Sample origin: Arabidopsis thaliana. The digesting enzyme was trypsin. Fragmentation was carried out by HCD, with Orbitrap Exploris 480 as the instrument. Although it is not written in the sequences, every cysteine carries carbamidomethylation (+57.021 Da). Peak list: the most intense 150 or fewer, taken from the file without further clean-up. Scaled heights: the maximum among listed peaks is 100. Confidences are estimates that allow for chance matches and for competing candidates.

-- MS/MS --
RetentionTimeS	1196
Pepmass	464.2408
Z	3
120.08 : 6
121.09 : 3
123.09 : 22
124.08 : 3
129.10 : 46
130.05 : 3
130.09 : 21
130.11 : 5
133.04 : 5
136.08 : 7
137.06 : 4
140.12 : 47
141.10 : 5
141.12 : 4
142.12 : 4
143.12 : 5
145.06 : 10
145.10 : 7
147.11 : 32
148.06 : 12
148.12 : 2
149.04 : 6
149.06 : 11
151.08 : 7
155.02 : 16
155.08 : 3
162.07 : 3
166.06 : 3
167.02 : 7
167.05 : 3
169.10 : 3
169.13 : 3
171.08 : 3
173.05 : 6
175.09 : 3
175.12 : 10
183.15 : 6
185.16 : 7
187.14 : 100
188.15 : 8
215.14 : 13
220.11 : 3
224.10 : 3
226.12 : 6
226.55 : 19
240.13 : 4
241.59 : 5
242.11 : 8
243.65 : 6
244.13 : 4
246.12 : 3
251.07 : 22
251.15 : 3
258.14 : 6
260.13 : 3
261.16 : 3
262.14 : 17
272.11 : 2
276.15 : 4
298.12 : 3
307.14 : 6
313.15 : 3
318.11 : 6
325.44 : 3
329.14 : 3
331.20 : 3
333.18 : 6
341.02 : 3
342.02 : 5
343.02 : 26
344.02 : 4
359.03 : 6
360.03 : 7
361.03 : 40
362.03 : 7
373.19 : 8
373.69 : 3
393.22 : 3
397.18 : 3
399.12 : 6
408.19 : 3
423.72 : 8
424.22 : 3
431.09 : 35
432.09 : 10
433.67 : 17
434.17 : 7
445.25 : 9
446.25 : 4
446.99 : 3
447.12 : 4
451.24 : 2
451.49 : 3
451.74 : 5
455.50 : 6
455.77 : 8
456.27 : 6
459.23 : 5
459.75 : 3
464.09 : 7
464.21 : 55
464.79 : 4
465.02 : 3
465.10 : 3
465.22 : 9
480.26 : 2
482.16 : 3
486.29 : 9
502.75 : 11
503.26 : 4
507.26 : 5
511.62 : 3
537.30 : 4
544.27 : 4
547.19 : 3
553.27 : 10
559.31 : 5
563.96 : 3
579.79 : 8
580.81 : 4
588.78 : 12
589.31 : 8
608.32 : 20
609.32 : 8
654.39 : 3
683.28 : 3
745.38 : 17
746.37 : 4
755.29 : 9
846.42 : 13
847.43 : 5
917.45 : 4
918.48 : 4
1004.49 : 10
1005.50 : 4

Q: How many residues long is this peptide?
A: 13 residues long.

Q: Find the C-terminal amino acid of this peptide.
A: Arginine [R].

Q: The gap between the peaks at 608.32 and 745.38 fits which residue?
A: The spacing comes out at 137.06. That corresponds to histidine (H), residue mass 137.06.

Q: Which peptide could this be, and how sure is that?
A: TIATSATHYNGVR
Confidence in the match: confident

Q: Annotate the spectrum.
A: 136.08 -> immonium Y, 175.12 -> y1, 187.14 -> a2, 188.15 -> a2 M+1, 215.14 -> b2, 242.11 -> int(ATS-H2O), 260.13 -> int(ATS), 331.20 -> y3, 373.19 -> y6++, 373.69 -> y6++ M+1, 397.18 -> int(SATH), 423.72 -> y7++, 424.22 -> y7++ M+1, 445.25 -> y4, 446.25 -> y4 M+1, 459.23 -> y8++, 502.75 -> y9++, 503.26 -> y9++ M+1, 544.27 -> y10-H2O++, 553.27 -> y10++, 579.79 -> y11-H2O++, 608.32 -> y5, 609.32 -> y5 M+1, 745.38 -> y6, 746.37 -> y6 M+1, 846.42 -> y7, 847.43 -> y7 M+1, 917.45 -> y8, 1004.49 -> y9, 1005.50 -> y9 M+1

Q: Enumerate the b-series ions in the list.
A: b2.

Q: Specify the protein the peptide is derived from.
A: Alpha-xylosidase 1 (XYL1, Q9S7Y7), residues 502 to 514 (not unique: other genes encoding it, 1).

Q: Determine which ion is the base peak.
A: The signal at m/z 187.14 is annotated a2: the first 2 residues (TI), charge 1+, minus CO.